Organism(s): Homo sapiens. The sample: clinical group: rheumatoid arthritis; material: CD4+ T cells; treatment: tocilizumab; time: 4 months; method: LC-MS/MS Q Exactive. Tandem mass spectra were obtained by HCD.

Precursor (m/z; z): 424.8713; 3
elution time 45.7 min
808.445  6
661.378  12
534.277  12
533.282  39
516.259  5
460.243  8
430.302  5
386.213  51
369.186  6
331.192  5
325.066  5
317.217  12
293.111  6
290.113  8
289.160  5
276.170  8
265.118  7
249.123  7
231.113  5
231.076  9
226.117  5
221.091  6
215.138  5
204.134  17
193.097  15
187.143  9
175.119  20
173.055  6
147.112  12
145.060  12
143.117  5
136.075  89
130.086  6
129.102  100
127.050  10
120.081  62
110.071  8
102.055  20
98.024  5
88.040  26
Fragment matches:
y1 +R	175.119
y2 +N	289.160
y3 +P	386.213
y4 +F	533.282
y5 +K	661.378
y5(2+)	331.192
y6 +F	808.445
b2 +DG	173.055
y3-17	369.186
y4-17	516.259
y7-18(2+)	460.243
a1	88.040
a2	145.060
GY-28 internal	193.097
GY internal	221.091
YE-28 internal	265.118
FK internal	276.170
YE internal	293.111
imm(E)	102.055
imm(F)	120.081
imm(Y)	136.075
Best match: DGYEFKFPNR [0.99]
Bond coverage: 7 of 9; Protein: Galectin-1 (LGALS1, P09382); Organism: Homo sapiens; Neutral mass: 1271.592 Da; Order taken from the database: D1-G2, Y3-E4